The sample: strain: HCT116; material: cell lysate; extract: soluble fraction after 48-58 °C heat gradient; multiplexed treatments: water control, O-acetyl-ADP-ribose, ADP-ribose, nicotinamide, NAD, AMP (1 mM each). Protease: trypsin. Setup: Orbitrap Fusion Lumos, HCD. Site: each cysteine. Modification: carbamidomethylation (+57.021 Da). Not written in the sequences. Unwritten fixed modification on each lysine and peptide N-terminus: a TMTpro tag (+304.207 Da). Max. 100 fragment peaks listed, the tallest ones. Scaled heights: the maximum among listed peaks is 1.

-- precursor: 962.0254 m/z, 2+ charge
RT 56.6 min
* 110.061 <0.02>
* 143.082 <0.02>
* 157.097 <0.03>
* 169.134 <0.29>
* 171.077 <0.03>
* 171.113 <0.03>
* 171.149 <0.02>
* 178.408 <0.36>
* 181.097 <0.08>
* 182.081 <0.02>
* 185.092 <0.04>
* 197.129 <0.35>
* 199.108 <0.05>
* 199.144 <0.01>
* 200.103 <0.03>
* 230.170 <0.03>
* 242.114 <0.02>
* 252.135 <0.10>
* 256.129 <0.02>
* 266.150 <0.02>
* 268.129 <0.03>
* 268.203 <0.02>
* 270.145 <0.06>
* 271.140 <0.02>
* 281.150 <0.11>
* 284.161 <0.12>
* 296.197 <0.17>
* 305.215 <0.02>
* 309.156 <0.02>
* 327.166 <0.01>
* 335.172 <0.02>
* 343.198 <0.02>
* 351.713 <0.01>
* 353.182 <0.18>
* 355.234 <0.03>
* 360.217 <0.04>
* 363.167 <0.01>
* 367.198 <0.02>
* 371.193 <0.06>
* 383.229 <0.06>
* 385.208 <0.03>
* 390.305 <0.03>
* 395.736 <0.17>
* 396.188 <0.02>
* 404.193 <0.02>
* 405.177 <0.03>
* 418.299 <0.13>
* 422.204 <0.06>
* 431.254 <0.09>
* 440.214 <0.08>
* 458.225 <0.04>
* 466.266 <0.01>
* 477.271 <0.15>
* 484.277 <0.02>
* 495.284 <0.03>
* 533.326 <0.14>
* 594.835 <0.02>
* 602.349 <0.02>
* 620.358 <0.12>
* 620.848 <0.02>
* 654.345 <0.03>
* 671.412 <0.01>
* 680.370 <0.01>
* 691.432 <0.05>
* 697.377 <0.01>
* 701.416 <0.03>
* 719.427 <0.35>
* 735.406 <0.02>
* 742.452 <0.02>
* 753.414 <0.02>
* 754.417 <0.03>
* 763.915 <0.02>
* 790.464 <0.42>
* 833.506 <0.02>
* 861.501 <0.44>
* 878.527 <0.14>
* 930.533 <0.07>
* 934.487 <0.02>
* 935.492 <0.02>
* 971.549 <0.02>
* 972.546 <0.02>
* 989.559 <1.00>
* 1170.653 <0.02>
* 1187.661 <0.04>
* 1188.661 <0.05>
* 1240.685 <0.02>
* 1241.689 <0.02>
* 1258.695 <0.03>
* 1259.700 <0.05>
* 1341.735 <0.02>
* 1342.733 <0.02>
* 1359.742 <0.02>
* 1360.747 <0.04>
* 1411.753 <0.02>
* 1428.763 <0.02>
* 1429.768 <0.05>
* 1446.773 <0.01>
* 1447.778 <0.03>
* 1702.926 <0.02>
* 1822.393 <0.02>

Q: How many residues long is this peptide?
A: Its length is 16 residues.

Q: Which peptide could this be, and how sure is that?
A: IDSVAAQPTATSPVVY
Certainty: almost certain
Also possible: n/a

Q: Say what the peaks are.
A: 182.081 -> y(1) | 281.150 -> y(2) | 477.271 -> y(4) | 934.487 -> y(9) | 418.299 -> b(1) | 533.326 -> b(2) | 620.358 -> b(3) | 719.427 -> b(4) | 790.464 -> b(5) | 861.501 -> b(6) | 989.559 -> b(7) | 1187.661 -> b(9) | 1258.695 -> b(10) | 1359.742 -> b(11) | 1446.773 -> b(12) | 602.349 -> b(3)-H2O | 701.416 -> b(4)-H2O | 971.549 -> b(7)-H2O | 1240.685 -> b(10)-H2O | 1341.735 -> b(11)-H2O | 1428.763 -> b(12)-H2O | 390.305 -> a(1) | 691.432 -> a(4) | 833.506 -> a(6) | 143.082 -> internal AA | 157.097 -> internal SP-CO | 169.134 -> internal PV-CO | 171.113 -> internal VA | 171.149 -> internal VV-CO | 181.097 -> internal PT-H2O | 185.092 -> internal SP | 197.129 -> internal PV | 199.108 -> internal PT | 199.144 -> internal VV | 200.103 -> internal AQ | 252.135 -> internal PTA-H2O | 266.150 -> internal SPV-H2O | 270.145 -> internal PTA | 271.140 -> internal AAQ | 284.161 -> internal SPV | 296.197 -> internal PVV | 309.156 -> internal QPT-H2O | 327.166 -> internal QPT | 371.193 -> internal PTAT | 383.229 -> internal SPVV | 385.208 -> internal TSPV | 458.225 -> internal PTATS | 305.215 -> cleaved tag | 935.492 -> y(9) isotope | 972.546 -> b(7)-H2O isotope | 1188.661 -> b(9) isotope | 1241.689 -> b(10)-H2O isotope | 1259.700 -> b(10) isotope | 1342.733 -> b(11)-H2O isotope

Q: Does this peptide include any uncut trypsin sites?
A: Zero.

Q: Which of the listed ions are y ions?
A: y1, y2, y4 and y9.

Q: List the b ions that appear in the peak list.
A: b1, b2, b3, b4, b5, b6, b7, b9, b10, b11 and b12.

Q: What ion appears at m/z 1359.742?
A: m/z 1359.742 corresponds to b(11), i.e. the first 11 residues (IDSVAAQPTAT), charge 1+.